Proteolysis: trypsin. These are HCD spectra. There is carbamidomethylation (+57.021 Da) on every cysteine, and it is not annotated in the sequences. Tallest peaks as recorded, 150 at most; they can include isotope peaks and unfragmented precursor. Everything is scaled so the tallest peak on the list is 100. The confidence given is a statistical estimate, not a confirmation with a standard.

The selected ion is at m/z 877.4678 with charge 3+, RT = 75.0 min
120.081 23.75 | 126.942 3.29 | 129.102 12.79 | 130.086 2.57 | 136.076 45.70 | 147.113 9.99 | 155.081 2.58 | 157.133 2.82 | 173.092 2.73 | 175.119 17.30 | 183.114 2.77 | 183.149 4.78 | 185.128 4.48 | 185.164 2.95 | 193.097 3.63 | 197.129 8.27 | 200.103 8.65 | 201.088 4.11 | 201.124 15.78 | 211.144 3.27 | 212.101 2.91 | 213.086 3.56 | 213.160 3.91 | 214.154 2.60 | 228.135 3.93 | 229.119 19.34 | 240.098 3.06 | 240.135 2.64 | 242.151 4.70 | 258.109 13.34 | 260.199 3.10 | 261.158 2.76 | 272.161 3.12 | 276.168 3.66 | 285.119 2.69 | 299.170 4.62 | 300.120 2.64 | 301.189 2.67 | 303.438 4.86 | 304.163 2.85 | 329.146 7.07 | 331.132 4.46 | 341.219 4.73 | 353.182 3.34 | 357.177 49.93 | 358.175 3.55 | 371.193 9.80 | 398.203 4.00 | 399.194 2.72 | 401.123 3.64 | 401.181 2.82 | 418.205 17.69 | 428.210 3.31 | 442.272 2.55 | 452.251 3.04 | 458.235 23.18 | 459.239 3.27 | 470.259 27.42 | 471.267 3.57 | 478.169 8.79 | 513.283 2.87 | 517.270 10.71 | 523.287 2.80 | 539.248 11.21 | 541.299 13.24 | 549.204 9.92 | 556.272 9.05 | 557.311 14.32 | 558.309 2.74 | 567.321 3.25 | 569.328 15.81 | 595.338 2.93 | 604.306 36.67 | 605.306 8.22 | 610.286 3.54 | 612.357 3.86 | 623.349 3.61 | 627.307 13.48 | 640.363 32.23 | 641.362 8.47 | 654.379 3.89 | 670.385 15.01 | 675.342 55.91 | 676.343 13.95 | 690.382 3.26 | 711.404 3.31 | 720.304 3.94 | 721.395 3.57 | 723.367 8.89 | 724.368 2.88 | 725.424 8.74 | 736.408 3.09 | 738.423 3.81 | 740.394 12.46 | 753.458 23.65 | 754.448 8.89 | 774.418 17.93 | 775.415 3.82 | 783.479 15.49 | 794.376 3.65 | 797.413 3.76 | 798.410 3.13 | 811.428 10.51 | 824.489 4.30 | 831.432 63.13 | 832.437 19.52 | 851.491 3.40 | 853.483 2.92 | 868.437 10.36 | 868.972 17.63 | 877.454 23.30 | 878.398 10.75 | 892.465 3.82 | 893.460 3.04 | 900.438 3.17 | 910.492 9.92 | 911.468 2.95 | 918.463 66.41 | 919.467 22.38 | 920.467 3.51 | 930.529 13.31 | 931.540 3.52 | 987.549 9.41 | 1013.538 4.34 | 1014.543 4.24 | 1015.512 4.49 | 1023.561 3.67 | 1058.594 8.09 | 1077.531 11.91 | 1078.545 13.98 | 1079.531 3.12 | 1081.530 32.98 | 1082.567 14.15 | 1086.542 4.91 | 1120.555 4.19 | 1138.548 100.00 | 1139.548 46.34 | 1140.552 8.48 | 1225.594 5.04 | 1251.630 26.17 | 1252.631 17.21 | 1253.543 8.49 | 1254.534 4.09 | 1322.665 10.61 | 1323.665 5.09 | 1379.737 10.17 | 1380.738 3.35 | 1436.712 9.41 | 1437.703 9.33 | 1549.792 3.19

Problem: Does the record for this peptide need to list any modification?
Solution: The answer is no.

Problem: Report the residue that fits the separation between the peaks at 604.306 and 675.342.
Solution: Gap of 71.036 observed, consistent with residue mass 71.037 for alanine (A).

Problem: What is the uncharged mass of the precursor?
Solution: 2629.382 Da; that is (m/z − 1.00728) times 3.

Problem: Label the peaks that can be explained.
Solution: 175.119 -> y1 +R, 304.163 -> y2 +E, 418.205 -> y3 +N, 517.270 -> y4 +V, 604.306 -> y5 +S, 675.342 -> y6 +A, 774.418 -> y7 +V, 831.432 -> y8 +G, 918.463 -> y9 +S, 1081.530 -> y10 +Y, 1138.548 -> y11 +G, 1251.630 -> y12 +L, 1322.665 -> y13 +A, 1436.712 -> y14 +N, 1549.792 -> y15 +L, 229.119 -> b2 +VE, 357.177 -> b3 +Q, 470.259 -> b4 +I, 569.328 -> b5 +V, 640.363 -> b6 +A, 753.458 -> b7 +I, 824.489 -> b8 +A, 1379.737 -> b13, 401.181 -> y3-NH3, 1120.555 -> y11-H2O, 452.251 -> b4-H2O, 623.349 -> b6-NH3, 201.124 -> a2, 157.133 -> int. AI-CO, 185.128 -> int. AI, 185.164 -> int. IV-CO, 200.103 -> int. AQ, 213.160 -> int. IV, 214.154 -> int. QI-CO, 228.135 -> int. LN, 240.098 -> int. EQ-H2O, 242.151 -> int. QI, 258.109 -> int. EQ, 299.170 -> int. LNA, 329.146 -> int. AQE, 341.219 -> int. QIV, 353.182 -> int. EQI-H2O, 371.193 -> int. EQI, 136.076 -> imm(Y), 471.267 -> b4 13C, 605.306 -> y5 13C, 641.362 -> b6 13C, 676.343 -> y6 13C, 775.415 -> y7 13C, 832.437 -> y8 13C, 919.467 -> y9 13C, 920.467 -> y9 13C2, 1139.548 -> y11 13C, 1140.552 -> y11 13C2, 1252.631 -> y12 13C, 1323.665 -> y13 13C, 1380.738 -> b13 13C, 1437.703 -> y14 13C

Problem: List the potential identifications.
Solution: VEQIVAIAQELNALGYSGVASVNER
Probability correct: 99%

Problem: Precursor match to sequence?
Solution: Calculation gives m/z 877.4643, hence an error of +4.0 ppm.

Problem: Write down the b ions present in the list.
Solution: b2, b3, b4, b5, b6, b7, b8 and b13.

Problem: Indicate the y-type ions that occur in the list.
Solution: y1, y2, y3, y4, y5, y6, y7, y8, y9, y10, y11, y12, y13, y14 and y15.